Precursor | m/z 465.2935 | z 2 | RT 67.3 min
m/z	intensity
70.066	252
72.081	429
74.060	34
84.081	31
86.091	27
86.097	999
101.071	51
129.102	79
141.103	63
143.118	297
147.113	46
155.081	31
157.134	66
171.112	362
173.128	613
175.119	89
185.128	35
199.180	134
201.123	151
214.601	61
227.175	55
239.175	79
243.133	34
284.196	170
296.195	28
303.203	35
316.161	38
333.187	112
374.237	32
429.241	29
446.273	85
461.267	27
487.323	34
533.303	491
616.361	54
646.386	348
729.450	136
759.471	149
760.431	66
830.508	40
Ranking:
#1 VAILSIGTR [firm]
Modifications: none | Molecular formula: C41H76N12O12 | Precursor error: +2.0 ppm | Share of listed intensity explained: 67% | Bonds covered: 7 of 8 | Neutral mass: 928.572 Da
What each peak is:
70.066	252	n/a
72.081	429	imm(V)
74.060	34	imm(T)
84.081	31	n/a
86.091	27	n/a
86.097	999	imm(L/I)
101.071	51	n/a
129.102	79	n/a
141.103	63	n/a
143.118	297	a2
147.113	46	n/a
155.081	31	n/a
157.134	66	int AI-CO
171.112	362	b2
173.128	613	n/a
175.119	89	y1
185.128	35	int AI
199.180	134	int IL-CO
201.123	151	n/a
214.601	61	n/a
227.175	55	int IL
239.175	79	n/a
243.133	34	n/a
284.196	170	b3
296.195	28	n/a
303.203	35	n/a
316.161	38	y3-NH3
333.187	112	y3
374.237	32	n/a
429.241	29	y4-NH3
446.273	85	y4
461.267	27	n/a
487.323	34	n/a
533.303	491	y5
616.361	54	n/a
646.386	348	y6
729.450	136	n/a
759.471	149	y7
760.431	66	n/a
830.508	40	y8
Apparently also in the isolation window: TVLELAGVK [z=2] - y1 147.11, b2 201.12, y3 303.20, y4 374.24, y5 487.32, y6 616.36, y7 729.45

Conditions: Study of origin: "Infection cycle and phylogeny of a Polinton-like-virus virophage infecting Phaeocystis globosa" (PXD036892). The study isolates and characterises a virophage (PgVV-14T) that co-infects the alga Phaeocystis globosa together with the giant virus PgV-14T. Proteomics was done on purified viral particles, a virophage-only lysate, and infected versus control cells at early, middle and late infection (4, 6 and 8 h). Sample details: method: Q Exactive HF. Enzyme used for proteolysis: trypsin. MS/MS fragmentation: HCD.